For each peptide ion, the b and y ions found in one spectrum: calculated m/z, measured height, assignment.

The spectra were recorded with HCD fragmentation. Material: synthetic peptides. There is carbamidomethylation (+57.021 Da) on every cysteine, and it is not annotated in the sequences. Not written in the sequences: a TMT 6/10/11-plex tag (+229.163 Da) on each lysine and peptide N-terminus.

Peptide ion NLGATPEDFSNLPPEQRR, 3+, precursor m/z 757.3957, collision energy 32
175.119 19 y1
230.143 30 y3(2+)
331.220 2 y2
344.213 15 b1
391.717 32 y6(2+)
448.259 5 y7(2+)
457.297 11 b2
459.279 5 y3
505.281 7 y8(2+)
514.319 4 b3
548.797 5 y9(2+)
585.356 15 b4
622.331 100 y10(2+)
679.844 17 y11(2+)
685.374 5 y5
686.403 51 b5
782.427 23 y6
792.892 5 y13(2+)
907.445 14 y16(2+)
912.499 9 b7
963.987 6 y17(2+)
1027.526 30 b8
1048.534 7 b17(2+)
1174.594 2 b9
1375.669 4 b11
1488.753 3 b12

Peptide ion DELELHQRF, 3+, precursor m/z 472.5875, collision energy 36
166.086 5 y1
294.156 27 y4(2+)
322.187 8 y2
345.197 18 b1
350.698 3 y5(2+)
415.219 3 y6(2+)
450.246 40 y3
474.240 87 b2
587.324 100 b3
700.389 23 y5
716.366 83 b4
829.432 24 y6
942.516 2 y7

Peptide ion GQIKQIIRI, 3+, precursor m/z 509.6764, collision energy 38
288.203 12 y2
415.250 25 b2
443.300 56 b4(2+)
507.329 100 b5(2+)
563.871 75 b6(2+)
620.413 38 b7(2+)
620.919 31 y8(2+)

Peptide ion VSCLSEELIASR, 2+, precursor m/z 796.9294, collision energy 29
175.119 40 y1
329.239 76 b1
333.188 9 y3
416.271 10 b2
559.356 42 y5
576.301 11 b3
688.399 25 y6
689.385 35 b4
817.441 10 y7
904.473 34 y8
905.460 38 b6
1017.557 10 y9
1034.503 65 b7
1147.587 46 b8
1260.671 28 b9
1264.620 100 y11